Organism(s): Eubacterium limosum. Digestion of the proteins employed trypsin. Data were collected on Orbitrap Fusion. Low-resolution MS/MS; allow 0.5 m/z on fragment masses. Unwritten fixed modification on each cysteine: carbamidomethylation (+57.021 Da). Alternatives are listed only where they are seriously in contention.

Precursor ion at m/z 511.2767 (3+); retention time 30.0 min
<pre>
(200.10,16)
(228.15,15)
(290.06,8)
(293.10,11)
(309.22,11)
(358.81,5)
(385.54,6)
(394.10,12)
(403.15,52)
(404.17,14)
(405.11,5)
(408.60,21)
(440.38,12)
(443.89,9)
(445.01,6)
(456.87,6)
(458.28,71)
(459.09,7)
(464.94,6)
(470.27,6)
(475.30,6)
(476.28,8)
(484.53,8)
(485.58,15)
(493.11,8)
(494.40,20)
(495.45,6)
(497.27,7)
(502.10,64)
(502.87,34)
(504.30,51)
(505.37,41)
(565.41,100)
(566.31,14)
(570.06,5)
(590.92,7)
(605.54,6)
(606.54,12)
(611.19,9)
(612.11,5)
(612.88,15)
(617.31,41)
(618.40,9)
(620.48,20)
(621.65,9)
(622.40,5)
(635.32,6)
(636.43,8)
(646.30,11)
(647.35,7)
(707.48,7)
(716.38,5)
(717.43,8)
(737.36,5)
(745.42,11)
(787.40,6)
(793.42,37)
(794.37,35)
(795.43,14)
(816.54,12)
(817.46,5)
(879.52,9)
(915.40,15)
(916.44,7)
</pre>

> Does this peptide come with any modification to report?
No, nothing to report.

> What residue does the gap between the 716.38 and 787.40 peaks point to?
The observed gap, 71.02, agrees with the residue mass of alanine (A), 71.04.

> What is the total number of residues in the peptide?
14 residues.

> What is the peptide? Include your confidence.
YEPQGAVAVITIDR (prob. 99%)

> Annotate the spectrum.
290.06,y2
293.10,b2
309.22,y5 2+
358.81,y6 2+
394.10,y7 2+
403.15,y3
404.17,y3 isotope
408.60,b8 2+
443.89,y8 2+
458.28,b9 2+
470.27,y9-H2O 2+
504.30,y4
565.41,b11 2+
612.88,b12-H2O 2+
617.31,y5
618.40,y5 isotope
620.48,y12 2+
646.30,b6
716.38,y6
745.42,b7
787.40,y7
915.40,b9
916.44,b9 isotope

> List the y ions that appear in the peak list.
y2, y3, y4, y5, y6, y7, y8 and y12.

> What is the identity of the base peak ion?
At m/z 565.41: b11 2+, corresponding to the first 11 residues (YEPQGAVAVIT), charge 2+.

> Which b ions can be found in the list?
b2, b6, b7, b8, b9 and b11.